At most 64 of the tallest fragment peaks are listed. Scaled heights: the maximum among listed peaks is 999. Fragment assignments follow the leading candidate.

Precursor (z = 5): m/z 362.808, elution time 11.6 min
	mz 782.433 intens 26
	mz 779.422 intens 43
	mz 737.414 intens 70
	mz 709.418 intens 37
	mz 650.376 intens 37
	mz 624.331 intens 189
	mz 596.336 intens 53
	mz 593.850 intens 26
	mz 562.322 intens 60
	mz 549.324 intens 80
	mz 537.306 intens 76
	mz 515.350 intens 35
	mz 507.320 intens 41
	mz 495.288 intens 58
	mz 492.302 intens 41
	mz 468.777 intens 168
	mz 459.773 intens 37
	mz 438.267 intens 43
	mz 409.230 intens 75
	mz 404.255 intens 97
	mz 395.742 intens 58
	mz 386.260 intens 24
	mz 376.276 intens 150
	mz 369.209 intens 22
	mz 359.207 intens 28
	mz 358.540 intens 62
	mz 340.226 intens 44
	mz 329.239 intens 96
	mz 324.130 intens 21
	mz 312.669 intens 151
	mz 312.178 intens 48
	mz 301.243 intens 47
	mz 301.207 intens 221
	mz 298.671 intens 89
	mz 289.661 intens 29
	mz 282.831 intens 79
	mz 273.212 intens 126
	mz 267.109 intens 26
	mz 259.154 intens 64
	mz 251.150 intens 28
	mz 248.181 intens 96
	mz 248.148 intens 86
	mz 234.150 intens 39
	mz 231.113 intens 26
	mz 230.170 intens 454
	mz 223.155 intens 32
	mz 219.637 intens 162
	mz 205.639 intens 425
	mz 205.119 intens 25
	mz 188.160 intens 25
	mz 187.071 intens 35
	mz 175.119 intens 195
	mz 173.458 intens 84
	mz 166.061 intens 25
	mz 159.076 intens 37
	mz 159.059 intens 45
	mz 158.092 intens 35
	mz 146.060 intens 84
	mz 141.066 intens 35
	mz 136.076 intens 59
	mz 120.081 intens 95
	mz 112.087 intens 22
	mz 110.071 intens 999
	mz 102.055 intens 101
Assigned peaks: 175.119 is y1 +R, 340.226 is y3++ +FK(+229.16), 404.255 is y4++ +Q, 468.777 is y5++ +E, 537.306 is y6++ +H, 358.540 is y6+++, 593.850 is y7++ +L, 301.207 is b1 +(+229.16)-A, 438.267 is b2 +H, 219.637 is b2++, 495.288 is b3 +G, 248.148 is b3++, 624.331 is b4 +E, 312.669 is b4++, 737.414 is b5 +L, 369.209 is b5++, 158.092 is y1-NH3, 515.350 is y2-NH3, 395.742 is y4-NH3++, 459.773 is y5-H2O++, 273.212 is a1, 596.336 is a4, 709.418 is a5, 359.207 is precursor-H2O^5, 159.076 is internal GE-CO, 187.071 is internal GE, 223.155 is internal LH-CO, 251.150 is internal LH, 267.109 is internal HE, 324.130 is internal HGE, 102.055 is imm. E, 110.071 is imm. H, 112.087 is imm. R-NH3, 120.081 is imm. F, 230.170 is intact tag
Peptide: (+229.16)-AHGELHEQFK(+229.16)R
Estimated confidence: very strong
Monoisotopic mass: 1809.0051 Da | Explained intensity: 66% | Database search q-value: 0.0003 | From protein: Dedicator of cytokinesis protein 7 (DOCK7, Q96N67) | Protein's organism: Homo sapiens | Stretches of unproven order: F9-K10

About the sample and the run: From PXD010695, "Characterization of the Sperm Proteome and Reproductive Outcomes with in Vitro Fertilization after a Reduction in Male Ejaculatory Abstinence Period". Organism(s): Homo sapiens. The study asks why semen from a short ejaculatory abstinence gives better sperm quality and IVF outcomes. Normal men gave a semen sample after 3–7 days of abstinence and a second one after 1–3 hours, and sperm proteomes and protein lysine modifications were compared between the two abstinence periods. Experimental condition: material: sperm from semen; clinical group: normal. Peptides were generated by digestion with trypsin. Measured on Orbitrap Fusion (HCD).